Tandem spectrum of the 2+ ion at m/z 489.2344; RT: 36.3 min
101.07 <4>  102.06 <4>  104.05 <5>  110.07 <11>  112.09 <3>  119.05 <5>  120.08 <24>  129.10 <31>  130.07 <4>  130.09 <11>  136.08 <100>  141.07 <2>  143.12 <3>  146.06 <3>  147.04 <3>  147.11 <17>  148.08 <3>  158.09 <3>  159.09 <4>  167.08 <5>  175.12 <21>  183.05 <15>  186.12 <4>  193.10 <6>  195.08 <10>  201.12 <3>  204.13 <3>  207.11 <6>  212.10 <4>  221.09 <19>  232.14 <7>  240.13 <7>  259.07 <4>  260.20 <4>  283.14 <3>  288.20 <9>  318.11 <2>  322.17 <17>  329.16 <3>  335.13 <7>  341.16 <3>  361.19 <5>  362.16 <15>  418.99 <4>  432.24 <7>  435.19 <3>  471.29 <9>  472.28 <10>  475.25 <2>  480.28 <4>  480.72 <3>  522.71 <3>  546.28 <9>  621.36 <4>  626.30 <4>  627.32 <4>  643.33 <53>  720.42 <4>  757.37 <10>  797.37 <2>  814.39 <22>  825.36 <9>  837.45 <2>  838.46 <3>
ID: YGNPNAWR, probability 99%
Modified residues: none
Precursor mass error: +2.8 ppm
Bonds covered: 7 of 7
From protein: Serine/threonine-protein phosphatase (AXG93_3218s1140, A0A176WJC1)
Position in protein: 130-137
Residues the ladder does not order: none
Peak identities:
y1 +R: 175.12
y2 +W: 361.19
y3 +A: 432.24
y4 +N: 546.28
y5 +P: 643.33
y5 2+: 322.17
y6 +N: 757.37
y7 +G: 814.39
b2 +YG: 221.09
b3 +N: 335.13
y1-NH3: 158.09
y5-NH3: 626.30
y7-NH3: 797.37
b3-NH3: 318.11
a2: 193.10
parent-NH3 2+: 480.72
internal NP: 212.10
internal PNA: 283.14
imm(R-NH3): 112.09
imm(Y): 136.08
imm(W): 159.09

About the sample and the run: The sample was sourced from Marchantia polymorpha. Conditions of this sample: run type: fraction series; material: thallus with rhizoids; pooled conditions: Tak-1, Tak-2, Mpfer-1, Mpmri-1; extract: strong cation exchange fractionation; fraction: SCX fraction 8. Protease: trypsin. Setup: Q Exactive Plus, HCD.